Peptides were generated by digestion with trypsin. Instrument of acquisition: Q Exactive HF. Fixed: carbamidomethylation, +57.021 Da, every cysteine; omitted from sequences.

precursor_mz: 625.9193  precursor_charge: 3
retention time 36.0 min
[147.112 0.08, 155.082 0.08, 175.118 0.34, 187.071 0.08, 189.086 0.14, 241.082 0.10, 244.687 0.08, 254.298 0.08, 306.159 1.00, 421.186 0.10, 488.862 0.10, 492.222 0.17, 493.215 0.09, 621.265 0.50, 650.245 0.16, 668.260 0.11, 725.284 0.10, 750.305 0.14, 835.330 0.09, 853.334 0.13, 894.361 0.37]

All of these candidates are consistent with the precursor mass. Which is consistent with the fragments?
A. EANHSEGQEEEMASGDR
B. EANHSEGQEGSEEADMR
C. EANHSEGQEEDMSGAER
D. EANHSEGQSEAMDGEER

B = EANHSEGQEGSEEADMR. Matched ions (b and y): 5 for A, 10 for B, 5 for C and 4 for D.

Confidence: 99%
Annotation: y1 at 175.118, y2 at 306.159, y3 at 421.186, y4 at 492.222, y5 at 621.265, y6 at 750.305, y8 at 894.361, b6 at 668.260, b7 at 725.284, b8 at 853.334, b6-H2O at 650.245, b8-H2O at 835.330, internal EG at 187.071